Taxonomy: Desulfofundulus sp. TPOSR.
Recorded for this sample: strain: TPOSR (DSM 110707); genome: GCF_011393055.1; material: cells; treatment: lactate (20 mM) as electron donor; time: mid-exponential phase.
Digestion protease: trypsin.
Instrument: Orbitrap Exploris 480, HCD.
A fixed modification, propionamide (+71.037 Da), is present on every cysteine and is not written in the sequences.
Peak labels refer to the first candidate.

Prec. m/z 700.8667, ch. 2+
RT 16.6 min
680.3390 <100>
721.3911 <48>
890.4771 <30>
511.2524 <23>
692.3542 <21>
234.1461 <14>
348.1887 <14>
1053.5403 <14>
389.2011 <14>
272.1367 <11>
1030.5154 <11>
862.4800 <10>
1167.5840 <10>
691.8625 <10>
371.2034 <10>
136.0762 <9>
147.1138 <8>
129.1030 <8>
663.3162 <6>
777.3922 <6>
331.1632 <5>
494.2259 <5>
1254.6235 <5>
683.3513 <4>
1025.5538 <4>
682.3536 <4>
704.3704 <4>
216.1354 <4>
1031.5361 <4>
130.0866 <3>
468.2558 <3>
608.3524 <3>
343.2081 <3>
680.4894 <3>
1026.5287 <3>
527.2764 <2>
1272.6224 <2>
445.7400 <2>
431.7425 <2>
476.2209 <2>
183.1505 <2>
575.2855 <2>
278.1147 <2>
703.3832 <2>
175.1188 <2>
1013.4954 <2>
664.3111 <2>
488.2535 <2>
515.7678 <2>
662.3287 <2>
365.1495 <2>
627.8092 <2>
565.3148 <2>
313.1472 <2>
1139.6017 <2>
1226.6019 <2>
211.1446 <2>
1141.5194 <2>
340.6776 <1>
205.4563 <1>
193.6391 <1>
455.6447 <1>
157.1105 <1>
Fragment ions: 129.1030 y1-H2O, 130.0866 y1-NH3, 136.0762 imm(Y), 147.1138 y1, 183.1505 internal PI-CO, 211.1446 internal PI, 216.1354 y2-H2O, 234.1461 y2, 272.1367 b2, 278.1147 internal YN, 331.1632 y3-NH3, 340.6776 b6++, 343.2081 a3, 348.1887 y3, 365.1495 internal YNS, 371.2034 b3, 389.2011 b7++, 445.7400 b8++, 468.2558 b4, 488.2535 internal PIYN, 494.2259 y4-NH3, 511.2524 y4, 515.7678 y9++, 527.2764 b9++, 565.3148 b5, 575.2855 b10-H2O++, 627.8092 b11++, 662.3287 b6-H2O, 663.3162 b6-NH3, 680.3390 b6, 691.8625 prec-H2O++, 692.3542 prec-NH3++, 703.3832 y6-H2O, 704.3704 y6-NH3, 721.3911 y6, 777.3922 b7, 862.4800 a8, 890.4771 b8, 1013.4954 y9-NH3, 1030.5154 y9, 1053.5403 b9, 1167.5840 b10, 1226.6019 y11-H2O, 1254.6235 b11
Peptide candidates:
1. RDVPPDPIYNSK [99%]
Elemental formula: C62H97N17O20 | Monoisotopic mass: 1399.7096 Da | Explained intensity: 90% | Cleavages seen: 10 of 11 | Stretches of unproven order: R1-D2